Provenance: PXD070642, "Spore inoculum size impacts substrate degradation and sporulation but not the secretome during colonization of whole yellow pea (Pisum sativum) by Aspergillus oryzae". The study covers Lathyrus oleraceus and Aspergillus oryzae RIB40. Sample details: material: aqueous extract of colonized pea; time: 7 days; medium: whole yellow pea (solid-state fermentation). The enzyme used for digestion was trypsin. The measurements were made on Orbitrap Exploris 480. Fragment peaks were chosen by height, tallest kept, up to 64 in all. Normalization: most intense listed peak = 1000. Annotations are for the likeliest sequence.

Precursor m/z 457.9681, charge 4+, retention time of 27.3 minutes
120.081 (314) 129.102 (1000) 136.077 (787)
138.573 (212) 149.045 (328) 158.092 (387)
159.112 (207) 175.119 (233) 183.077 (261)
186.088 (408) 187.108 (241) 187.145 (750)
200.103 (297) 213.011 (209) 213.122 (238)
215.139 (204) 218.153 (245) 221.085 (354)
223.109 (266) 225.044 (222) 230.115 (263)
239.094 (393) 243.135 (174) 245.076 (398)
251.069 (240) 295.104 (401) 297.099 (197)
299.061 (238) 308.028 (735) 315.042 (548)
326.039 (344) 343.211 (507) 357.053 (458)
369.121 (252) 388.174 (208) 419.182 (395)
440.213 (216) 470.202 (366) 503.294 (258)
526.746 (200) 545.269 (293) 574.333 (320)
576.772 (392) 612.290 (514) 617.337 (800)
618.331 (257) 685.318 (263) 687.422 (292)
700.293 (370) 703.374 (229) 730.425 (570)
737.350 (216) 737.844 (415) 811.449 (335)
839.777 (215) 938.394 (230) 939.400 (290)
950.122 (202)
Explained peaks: 136.08: imm(Y); 612.29: y10(2+); 419.18: y6(2+); 576.77: y9(2+); 158.09: y1-17; 700.29: y5; 200.10: b2; 685.32: y11-17(2+); 183.08: b2-17; 175.12: y1; 938.39: y7; 737.35: y12(2+); 440.21: y15(4+)
Candidate: AQGVSYATLTHNC(cam)HNR
Chance of being right: 99%
Close rivals: n/a
Calculated monoisotopic mass: 1827.8435 Da | Share of listed intensity explained: 23% | Bond coverage: 9 of 15 | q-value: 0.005 | Protein: Dipeptidase (AO090023000428, Q2UHJ0) | Observed mass: 1827.843 Da | Residues the ladder does not order: G3-V4, S5-Y6, T8-L9, N12-N15